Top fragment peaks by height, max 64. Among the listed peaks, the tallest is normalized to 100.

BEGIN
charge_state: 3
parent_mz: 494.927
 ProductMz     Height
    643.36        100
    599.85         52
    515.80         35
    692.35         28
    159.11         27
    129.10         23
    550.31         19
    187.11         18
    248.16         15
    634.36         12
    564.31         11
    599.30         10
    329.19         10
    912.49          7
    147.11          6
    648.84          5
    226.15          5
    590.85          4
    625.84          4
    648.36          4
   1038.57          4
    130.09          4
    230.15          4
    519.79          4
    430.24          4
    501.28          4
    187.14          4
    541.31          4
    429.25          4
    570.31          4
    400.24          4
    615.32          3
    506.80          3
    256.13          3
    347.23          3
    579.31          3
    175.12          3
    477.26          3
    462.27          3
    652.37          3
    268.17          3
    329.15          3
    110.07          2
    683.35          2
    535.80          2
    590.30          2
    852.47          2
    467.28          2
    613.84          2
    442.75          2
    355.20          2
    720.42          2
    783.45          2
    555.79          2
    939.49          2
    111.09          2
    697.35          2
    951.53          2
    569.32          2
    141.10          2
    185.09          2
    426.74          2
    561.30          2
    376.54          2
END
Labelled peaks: 147.11 [y1], 248.16 [y2], 347.23 [y3], 720.42 [y7], 467.28 [y9(2+)], 515.80 [y10(2+)], 599.30 [y11(2+)], 692.35 [y13(2+)], 187.11 [b2], 129.10 [y1-H2O], 130.09 [y1-NH3], 230.15 [y2-H2O], 506.80 [y10-H2O(2+)], 550.31 [y11-H3PO4(2+)], 590.30 [y11-H2O(2+)], 599.85 [y12-H3PO4(2+)], 643.36 [y13-H3PO4(2+)], 683.35 [y13-H2O(2+)], 268.17 [b3-H2O], 355.20 [b4-H3PO4], 1038.57 [b11-H3PO4], 519.79 [b11-H3PO4(2+)], 569.32 [b12-H3PO4(2+)], 159.11 [a2], 462.27 [p-H3PO4(3+)]
Peptide call: VSVS[+79.9663]PGRTSGKVTK
Certainty: very high, 99%
Chemical formula: C59H108N19O23P
Backbone bonds with an ion: 9 of 13
Measured neutral mass: 1481.759 Da
Order not shown by the fragments: G6-R7, T8-K11

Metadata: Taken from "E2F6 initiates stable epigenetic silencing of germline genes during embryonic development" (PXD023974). The sample was obtained from Mus musculus. Conditions of this sample: strain: E14TG2a embryonic stem cells; material: nuclear extract; genotype: 3xHA-E2F6 expressing; treatment: anti-HA immunoprecipitation. MS instrument: Q Exactive Plus.